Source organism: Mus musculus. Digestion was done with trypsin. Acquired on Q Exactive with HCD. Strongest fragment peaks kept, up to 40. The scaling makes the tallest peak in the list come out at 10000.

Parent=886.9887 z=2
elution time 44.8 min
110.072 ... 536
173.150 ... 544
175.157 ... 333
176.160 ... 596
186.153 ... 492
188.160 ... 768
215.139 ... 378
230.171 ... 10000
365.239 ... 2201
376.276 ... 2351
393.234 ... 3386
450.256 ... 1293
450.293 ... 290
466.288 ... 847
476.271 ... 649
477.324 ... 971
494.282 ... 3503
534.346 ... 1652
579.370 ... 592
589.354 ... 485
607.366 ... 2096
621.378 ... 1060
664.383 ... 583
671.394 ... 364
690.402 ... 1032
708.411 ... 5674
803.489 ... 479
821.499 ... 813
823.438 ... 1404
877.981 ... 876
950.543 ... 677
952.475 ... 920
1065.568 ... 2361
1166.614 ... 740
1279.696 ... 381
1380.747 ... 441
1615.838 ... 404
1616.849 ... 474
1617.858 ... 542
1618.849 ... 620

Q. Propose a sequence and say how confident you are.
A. (tmt)-YTLTLEN(deam)SSGTK(tmt)
Match probability: 85%
Other candidates: something else, 15%

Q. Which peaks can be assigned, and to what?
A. internal-TL at 215.139 | intact tag at 230.171 | a1 at 365.239 | y1 at 376.276 | b1 at 393.234 | a2 at 466.288 | b2-H2O at 476.271 | y2 at 477.324 | b2 at 494.282 | y3 at 534.346 | a3 at 579.370 | b3-H2O at 589.354 | b3 at 607.366 | y4 at 621.378 | b4-H2O at 690.402 | b4 at 708.411 | b5-H2O at 803.489 | b5 at 821.499 | y6 at 823.438 | precursor-H2O++ at 877.981 | b6 at 950.543 | y7 at 952.475 | b7 at 1065.568 | y9 at 1166.614 | y10 at 1279.696 | y11 at 1380.747

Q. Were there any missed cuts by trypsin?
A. Zero missed sites.

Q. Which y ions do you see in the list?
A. y1, y2, y3, y4, y6, y7, y9, y10 and y11.

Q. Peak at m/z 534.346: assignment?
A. The peak at m/z 534.346 is the ion y3, which here means the last 3 residues (GTK), charge 1+.